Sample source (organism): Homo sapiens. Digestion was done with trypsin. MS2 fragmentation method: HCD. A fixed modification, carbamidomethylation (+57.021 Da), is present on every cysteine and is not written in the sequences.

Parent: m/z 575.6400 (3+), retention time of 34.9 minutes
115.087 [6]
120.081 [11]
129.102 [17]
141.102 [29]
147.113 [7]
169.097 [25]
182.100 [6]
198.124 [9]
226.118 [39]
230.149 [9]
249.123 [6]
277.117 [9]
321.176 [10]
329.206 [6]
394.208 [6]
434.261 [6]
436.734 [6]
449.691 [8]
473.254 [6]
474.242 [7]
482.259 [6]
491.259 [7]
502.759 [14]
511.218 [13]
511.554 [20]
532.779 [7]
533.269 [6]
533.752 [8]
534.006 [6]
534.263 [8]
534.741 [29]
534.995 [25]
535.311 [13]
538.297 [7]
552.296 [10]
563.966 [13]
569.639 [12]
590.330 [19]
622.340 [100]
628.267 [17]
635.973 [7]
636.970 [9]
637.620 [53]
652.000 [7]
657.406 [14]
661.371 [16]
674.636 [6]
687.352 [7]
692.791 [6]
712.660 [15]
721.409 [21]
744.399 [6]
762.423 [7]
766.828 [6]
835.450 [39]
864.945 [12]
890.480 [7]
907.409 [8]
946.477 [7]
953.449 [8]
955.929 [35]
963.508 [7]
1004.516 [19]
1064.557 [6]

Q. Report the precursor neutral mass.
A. First m/z − 1.00728, then × 3: 1723.898 Da.

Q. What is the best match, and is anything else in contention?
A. TKFNVATQNVSTLSSK, probability 90%

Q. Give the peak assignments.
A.
ion	m/z
y6	622.34
y8	835.45
y7	721.41
b5	590.33
b9	1004.52
y1-H2O	129.10
b6	661.37
b9++	502.76
y5	535.31
p-H2O+++	569.64
Imm-F	120.08
b10++	552.30
y3	321.18
b2	230.15
b8	890.48
b4	491.26
y9-NH3	946.48
b7	762.42
y9	963.51
y1	147.11
y10++	532.78
y10	1064.56
y4	434.26
y9++	482.26
b7-H2O	744.40
b8-H2O++	436.73
b4-H2O	473.25

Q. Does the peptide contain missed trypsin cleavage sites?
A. No cut occurred after K2, so the count is 1.

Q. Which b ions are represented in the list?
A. b2, b4, b5, b6, b7, b8, b9 and b10.